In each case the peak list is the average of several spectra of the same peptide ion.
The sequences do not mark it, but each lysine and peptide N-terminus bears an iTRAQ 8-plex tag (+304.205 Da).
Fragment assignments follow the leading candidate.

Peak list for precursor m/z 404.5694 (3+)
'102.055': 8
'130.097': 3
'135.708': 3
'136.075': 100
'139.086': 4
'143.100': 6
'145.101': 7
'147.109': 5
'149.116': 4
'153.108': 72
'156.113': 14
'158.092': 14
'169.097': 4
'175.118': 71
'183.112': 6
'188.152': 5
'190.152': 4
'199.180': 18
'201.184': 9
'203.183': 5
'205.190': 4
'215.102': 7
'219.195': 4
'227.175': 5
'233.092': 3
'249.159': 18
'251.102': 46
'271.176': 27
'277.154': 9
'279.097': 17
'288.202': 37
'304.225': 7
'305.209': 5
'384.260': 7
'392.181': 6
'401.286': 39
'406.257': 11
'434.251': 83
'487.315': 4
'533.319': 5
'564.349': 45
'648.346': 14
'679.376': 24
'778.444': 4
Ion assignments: 175.118 = y1, 288.202 = y2, 401.286 = y3, 564.349 = y4, 679.376 = y5, 778.444 = y6, 434.251 = b1, 533.319 = b2, 648.346 = b3, 158.092 = y1-NH3, 271.176 = y2-NH3, 384.260 = y3-NH3, 406.257 = a1, 199.180 = int LI-CO, 215.102 = int VD, 227.175 = int LI, 249.159 = int YL-CO, 251.102 = int DY-CO, 277.154 = int YL, 279.097 = int DY, 392.181 = int DYL, 102.055 = immonium E, 136.075 = immonium Y, 305.209 = tag ion
Interpretation: EVDYLIR
Match confidence: 50%
Lower-ranked matches: EVDYLLR [50%]
Leucine and isoleucine cannot be told apart here.

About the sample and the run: Sampled organism(s): Arabidopsis thaliana. The experiment used HCD for fragmentation.